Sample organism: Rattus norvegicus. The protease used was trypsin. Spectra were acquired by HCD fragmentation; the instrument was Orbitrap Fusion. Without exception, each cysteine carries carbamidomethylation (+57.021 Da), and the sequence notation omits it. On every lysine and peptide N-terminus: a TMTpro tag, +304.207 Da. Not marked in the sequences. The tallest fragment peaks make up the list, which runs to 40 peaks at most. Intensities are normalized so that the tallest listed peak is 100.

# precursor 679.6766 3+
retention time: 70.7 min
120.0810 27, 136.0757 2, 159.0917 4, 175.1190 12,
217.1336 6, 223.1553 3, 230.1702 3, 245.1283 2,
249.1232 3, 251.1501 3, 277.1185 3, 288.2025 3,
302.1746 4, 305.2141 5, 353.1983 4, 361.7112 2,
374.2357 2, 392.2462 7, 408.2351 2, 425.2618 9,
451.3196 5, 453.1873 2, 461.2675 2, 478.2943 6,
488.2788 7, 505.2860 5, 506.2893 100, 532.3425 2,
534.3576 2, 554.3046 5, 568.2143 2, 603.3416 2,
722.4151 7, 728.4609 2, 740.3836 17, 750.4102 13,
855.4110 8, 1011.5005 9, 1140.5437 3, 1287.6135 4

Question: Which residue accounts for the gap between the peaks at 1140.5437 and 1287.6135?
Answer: Difference 147.0698, in line with phenylalanine (F) (residue mass 147.0684).

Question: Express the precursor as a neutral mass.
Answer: 2036.008 Da [(m/z − 1.00728) × 3].

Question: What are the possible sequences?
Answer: {"SNPFFEGVDWEHIR": "high, 99%"}

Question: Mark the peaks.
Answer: 120.08 (imm F); 159.09 (imm W); 175.12 (y1); 217.13 (int(PF-CO)); 223.16 (int(HI-CO)); 245.13 (int(PF)); 249.12 (int(FE-CO)); 251.15 (int(HI)); 277.12 (int(FE)); 288.20 (y2); 305.21 (whole tag); 392.25 (b1); 408.24 (y3-NH3); 425.26 (y3); 453.19 (int(WEH)); 478.29 (a2); 488.28 (b2-H2O); 506.29 (b2); 554.30 (y4); 568.21 (int(DWEH)); 603.34 (b3); 722.42 (a4); 740.38 (y5); 750.41 (b4); 855.41 (y6); 1011.50 (y8); 1140.54 (y9); 1287.61 (y10)

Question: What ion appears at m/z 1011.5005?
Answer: The peak at m/z 1011.5005 is y8: the last 8 residues (GVDWEHIR), charge 1+.